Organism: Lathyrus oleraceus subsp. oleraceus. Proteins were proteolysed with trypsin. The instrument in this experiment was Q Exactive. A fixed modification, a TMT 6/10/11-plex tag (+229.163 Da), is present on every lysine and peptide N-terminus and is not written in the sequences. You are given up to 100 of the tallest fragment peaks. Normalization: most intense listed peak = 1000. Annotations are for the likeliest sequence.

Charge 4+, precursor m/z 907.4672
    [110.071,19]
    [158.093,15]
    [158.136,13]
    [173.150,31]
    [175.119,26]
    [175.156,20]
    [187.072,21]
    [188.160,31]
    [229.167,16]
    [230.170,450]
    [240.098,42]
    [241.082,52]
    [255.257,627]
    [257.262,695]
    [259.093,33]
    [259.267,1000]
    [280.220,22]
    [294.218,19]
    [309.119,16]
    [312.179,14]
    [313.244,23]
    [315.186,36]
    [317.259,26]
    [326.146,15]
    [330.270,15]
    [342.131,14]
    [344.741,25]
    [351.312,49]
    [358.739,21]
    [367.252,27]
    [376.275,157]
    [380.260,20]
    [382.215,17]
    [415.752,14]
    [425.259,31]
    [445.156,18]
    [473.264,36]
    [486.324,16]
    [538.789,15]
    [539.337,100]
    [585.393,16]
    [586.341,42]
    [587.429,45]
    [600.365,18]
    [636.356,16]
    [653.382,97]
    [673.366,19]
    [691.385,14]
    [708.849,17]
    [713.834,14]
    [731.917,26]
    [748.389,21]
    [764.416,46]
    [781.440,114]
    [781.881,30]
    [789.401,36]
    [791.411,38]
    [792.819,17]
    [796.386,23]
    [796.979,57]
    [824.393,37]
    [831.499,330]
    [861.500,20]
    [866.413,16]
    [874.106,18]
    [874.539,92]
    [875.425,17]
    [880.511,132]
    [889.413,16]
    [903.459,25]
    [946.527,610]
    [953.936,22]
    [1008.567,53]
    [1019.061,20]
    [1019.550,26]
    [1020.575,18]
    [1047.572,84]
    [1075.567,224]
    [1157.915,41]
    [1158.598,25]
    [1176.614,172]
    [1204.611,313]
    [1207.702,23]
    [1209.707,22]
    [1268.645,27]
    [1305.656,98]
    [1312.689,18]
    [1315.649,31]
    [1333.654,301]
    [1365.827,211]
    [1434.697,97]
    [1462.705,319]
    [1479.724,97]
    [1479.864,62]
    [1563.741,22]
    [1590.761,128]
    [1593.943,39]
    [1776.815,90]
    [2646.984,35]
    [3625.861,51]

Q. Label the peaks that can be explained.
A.
* 376.28 = y1
* 539.34 = y2
* 653.38 = y3
* 781.44 = y4
* 880.51 = y5
* 1008.57 = y6
* 1365.83 = y7
* 1479.86 = y8
* 796.98 = y9++
* 861.50 = y10++
* 1019.06 = y13++
* 587.43 = b1
* 294.22 = b1++
* 358.74 = b2++
* 831.50 = b3
* 946.53 = b4
* 1075.57 = b5
* 1204.61 = b6
* 1333.65 = b7
* 1462.71 = b8
* 1590.76 = b9
* 824.39 = b10++
* 1776.82 = b11
* 636.36 = y3-NH3
* 764.42 = y4-NH3
* 1315.65 = b7-H2O
* 1047.57 = a5
* 1176.61 = a6
* 1305.66 = a7
* 1434.70 = a8
* 187.07 = internal-GE
* 241.08 = internal-EE-H2O
* 259.09 = internal-EE
* 445.16 = internal-GEEE
* 486.32 = internal-KQ
* 585.39 = internal-INK
* 600.37 = internal-NKQ
* 230.17 = cleaved tag

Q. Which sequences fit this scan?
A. KEDDEEEEQGEEEINKQVQNYK - 0.99

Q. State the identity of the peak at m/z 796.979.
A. You are looking at y9++ at m/z 796.979, which corresponds to the last 9 residues (INKQVQNYK), charge 2+.

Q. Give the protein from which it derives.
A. Vicilin (P13918, Pisum sativum), residues 335 to 356 (other genes whose proteins hold it: 2).

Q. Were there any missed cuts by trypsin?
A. 2 missed: after K1 and K16.